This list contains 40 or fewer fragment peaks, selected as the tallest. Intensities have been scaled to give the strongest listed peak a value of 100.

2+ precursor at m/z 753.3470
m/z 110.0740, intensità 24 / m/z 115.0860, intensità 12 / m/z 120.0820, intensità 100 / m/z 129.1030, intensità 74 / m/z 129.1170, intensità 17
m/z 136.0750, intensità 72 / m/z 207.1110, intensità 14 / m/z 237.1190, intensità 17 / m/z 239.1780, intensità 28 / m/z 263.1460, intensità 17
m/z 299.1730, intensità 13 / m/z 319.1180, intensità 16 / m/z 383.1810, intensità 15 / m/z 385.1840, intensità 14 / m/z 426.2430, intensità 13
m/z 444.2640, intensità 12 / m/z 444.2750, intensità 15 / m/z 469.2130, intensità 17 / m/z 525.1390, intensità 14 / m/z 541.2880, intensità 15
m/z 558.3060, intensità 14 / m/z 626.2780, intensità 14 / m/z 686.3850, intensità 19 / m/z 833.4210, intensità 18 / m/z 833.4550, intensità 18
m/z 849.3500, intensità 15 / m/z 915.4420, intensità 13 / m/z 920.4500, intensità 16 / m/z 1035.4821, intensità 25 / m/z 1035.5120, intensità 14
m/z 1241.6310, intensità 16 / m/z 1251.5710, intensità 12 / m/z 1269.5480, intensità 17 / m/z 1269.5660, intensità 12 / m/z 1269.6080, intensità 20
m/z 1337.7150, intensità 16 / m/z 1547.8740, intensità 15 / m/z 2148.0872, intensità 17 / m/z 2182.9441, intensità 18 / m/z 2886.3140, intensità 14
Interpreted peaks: [(120.0820, "imm F"), (237.1190, "y2"), (299.1730, "internal-ALN"), (426.2430, "b4-H2O"), (444.2640, "b4"), (541.2880, "b5-NH3"), (558.3060, "b5"), (626.2780, "b11-H2O 2+"), (686.3850, "b6"), (833.4210, "b7"), (920.4500, "b8"), (1035.4821, "b9"), (1251.5710, "b11-H2O"), (1269.5660, "b11")]
Proposed peptide: KMALNQFSDM[Oxidation]SFA
Confidence: 0.99
Other possibilities: -
Mods: oxidation on M10 | Error: +6.9 ppm | Share of listed intensity explained: 36% | Cleavages seen: 7 of 12 | Measured neutral mass: 1504.679 Da | Residues the ladder does not order: K1-L4, M10-S11, F12-A13

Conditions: Origin (species): Homo sapiens. Sample details: run type: fraction series; strain: IHW09004; material: HLA-homozygous B lymphoblastoid cells; medium: RPMI with 15% fetal bovine serum and sodium pyruvate; extract: HLA-DQ-bound peptides (SPVL3 antibody affinity eluate); fraction: RP-HPLC fraction 23. Which protease was used? None; the peptides were measured undigested. The peptides were measured on TripleTOF 5600.